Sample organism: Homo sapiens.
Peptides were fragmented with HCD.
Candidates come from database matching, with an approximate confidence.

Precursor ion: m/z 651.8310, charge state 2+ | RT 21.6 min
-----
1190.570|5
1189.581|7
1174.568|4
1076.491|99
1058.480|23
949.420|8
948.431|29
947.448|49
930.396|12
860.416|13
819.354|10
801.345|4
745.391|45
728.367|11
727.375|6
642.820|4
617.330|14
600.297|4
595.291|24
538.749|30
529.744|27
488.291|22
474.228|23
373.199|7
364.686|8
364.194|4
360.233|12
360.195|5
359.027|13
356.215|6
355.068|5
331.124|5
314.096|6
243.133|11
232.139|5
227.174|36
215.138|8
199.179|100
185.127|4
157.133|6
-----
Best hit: IIESDQEQGRK (prob. 99%)
Mods: none; Formula: C53H91N17O21; Monoisotopic mass: 1301.6575 Da; Bonds covered: 8 of 10; Taxon: Homo sapiens; Neutral mass: 1301.647 Da; Order not shown by the fragments: G9-K11
Ion assignments:
-----
1190.570|5 "unassigned"
1189.581|7 "y10"
1174.568|4 "unassigned"
1076.491|99 "y9"
1058.480|23 "y9-H2O"
949.420|8 "unassigned"
948.431|29 "unassigned"
947.448|49 "y8"
930.396|12 "unassigned"
860.416|13 "y7"
819.354|10 "unassigned"
801.345|4 "unassigned"
745.391|45 "y6"
728.367|11 "y6-NH3"
727.375|6 "y6-H2O"
642.820|4 "p-H2O(2+)"
617.330|14 "y5"
600.297|4 "unassigned"
595.291|24 "y10(2+)"
538.749|30 "y9(2+)"
529.744|27 "y9-H2O(2+)"
488.291|22 "y4"
474.228|23 "y8(2+)"
373.199|7 "y6(2+)"
364.686|8 "y6-NH3(2+)"
364.194|4 "y6-H2O(2+)"
360.233|12 "y3"
360.195|5 "unassigned"
359.027|13 "unassigned"
356.215|6 "b3"
355.068|5 "unassigned"
331.124|5 "int. SDQ"
314.096|6 "unassigned"
243.133|11 "int. IE"
232.139|5 "unassigned"
227.174|36 "b2"
215.138|8 "int. IE-CO"
199.179|100 "a2"
185.127|4 "unassigned"
157.133|6 "unassigned"
-----